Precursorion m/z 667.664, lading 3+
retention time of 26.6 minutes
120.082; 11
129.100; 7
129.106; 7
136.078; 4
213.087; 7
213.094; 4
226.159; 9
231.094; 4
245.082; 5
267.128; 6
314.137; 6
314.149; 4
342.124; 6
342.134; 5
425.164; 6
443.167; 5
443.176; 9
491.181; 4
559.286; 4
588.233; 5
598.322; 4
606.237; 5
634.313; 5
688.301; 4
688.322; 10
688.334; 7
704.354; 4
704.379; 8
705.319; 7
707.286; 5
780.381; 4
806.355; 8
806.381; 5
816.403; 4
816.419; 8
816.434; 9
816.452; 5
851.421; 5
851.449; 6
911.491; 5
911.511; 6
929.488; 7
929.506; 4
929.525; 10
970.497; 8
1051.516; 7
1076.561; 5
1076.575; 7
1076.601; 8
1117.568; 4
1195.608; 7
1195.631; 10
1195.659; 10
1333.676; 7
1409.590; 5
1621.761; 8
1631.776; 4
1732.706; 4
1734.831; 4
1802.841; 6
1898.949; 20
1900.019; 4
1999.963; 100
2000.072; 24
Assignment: TPDETYVPKAFDEKLFT (90%)
Elemental formula: C93H137N19O30 | Theoretical neutral mass: 1999.9779 Da | Explained intensity: 16% | Bonds covered: 7 of 16 | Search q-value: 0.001 | Source protein: Albumin (ALB, P02769) | Protein's organism: Bos taurus | Measured neutral mass: 1999.970 Da | Order not fixed by the main ion series: T1-D3, T5-Y6, P8-K9, A10-K14, F16-T17
Fragment annotation: imm. F (120.082), y(10) (1195.631), b(4) (443.176), b(14) (1621.761), y(8) (970.497), b(7) (806.355), b(4)-H2O (425.164), b(3) (314.137), b(6) (707.286), y(10)²⁺ (598.322), b(15) (1734.831), imm. Y (136.078)

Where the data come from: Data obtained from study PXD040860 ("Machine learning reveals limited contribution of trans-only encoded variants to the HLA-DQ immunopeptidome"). The sample is from Homo sapiens. Experimental condition: run type: fraction series; strain: IHW09072; material: HLA-homozygous B lymphoblastoid cells; medium: RPMI with 15% fetal bovine serum and sodium pyruvate; extract: HLA-DQ-bound peptides (SPVL3 antibody affinity eluate); fraction: RP-HPLC fraction 23. No protease step here; the peptides were measured undigested. Instrument = TripleTOF 5600.